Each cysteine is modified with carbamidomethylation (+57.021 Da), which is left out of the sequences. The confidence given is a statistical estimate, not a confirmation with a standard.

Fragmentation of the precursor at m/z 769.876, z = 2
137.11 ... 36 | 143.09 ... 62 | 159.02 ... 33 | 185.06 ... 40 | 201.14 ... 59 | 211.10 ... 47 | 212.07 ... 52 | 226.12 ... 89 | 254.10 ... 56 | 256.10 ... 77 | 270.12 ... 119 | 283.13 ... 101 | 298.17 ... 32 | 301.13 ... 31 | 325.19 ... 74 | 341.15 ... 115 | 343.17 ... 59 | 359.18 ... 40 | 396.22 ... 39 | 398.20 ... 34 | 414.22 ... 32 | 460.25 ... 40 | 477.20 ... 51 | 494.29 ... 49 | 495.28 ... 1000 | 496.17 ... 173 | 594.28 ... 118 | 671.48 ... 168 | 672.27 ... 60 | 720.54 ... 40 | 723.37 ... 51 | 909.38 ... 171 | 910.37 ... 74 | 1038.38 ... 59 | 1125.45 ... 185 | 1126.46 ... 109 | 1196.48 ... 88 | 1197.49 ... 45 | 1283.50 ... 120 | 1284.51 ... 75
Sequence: AALSASEGEEVPQDK[+8.0142], 0.99
Mods: a heavy SILAC label on K15 | Matched intensity: 73% | Protein match: Apoptosis-inducing factor 1, mitochondrial (AIFM1, O95831)
Peak labels:
137.11	y1-H2O
143.09	b2
256.10	b3
270.12	y2
325.19	b4-H2O
343.17	b4
396.22	b5-H2O
398.20	y3
414.22	b5
477.20	y4-H2O
495.28	y4
496.17	y4 M+1
594.28	y5
723.37	y6
909.38	y8
910.37	y8 M+1
1038.38	y9
1125.45	y10
1126.46	y10 M+1
1196.48	y11
1197.49	y11 M+1
1283.50	y12
1284.51	y12 M+1

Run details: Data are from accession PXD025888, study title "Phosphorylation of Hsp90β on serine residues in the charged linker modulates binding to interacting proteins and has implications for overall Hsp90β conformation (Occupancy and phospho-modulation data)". Sample organism: Homo sapiens. Analysis was carried out on Orbitrap Fusion. Fragments were measured at unit resolution, so match them within 0.5 m/z.